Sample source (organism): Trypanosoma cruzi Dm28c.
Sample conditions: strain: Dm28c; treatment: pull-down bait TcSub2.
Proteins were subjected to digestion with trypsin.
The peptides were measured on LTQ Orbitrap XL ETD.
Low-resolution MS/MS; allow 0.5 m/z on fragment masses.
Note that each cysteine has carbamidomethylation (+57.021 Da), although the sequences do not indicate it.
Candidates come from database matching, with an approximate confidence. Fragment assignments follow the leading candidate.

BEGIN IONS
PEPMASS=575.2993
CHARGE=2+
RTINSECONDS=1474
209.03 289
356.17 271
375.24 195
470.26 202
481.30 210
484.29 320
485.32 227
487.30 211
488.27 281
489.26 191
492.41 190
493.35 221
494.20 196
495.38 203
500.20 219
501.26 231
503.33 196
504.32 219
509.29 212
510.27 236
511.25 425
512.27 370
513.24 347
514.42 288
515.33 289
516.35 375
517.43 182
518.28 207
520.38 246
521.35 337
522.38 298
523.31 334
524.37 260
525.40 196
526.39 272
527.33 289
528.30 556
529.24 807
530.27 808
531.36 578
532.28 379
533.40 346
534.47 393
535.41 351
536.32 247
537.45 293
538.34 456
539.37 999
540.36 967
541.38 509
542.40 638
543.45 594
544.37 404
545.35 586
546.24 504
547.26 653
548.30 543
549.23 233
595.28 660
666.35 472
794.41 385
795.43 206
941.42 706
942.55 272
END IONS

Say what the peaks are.
595.28 y5, 666.35 y6 +A, 794.41 y7 +Q, 941.42 y8 +F, 209.03 b2 +AH, 356.17 b3 +F, 484.29 b4 +Q, 481.30 y4-17, 795.43 y7 M+1, 942.55 y8 M+1

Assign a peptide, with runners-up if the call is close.
AHFQAPSHVR
Match confidence: 99%

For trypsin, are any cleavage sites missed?
None were missed.

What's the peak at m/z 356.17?
The annotation at m/z 356.17 is b3, which stands for the first 3 residues (AHF), charge 1+.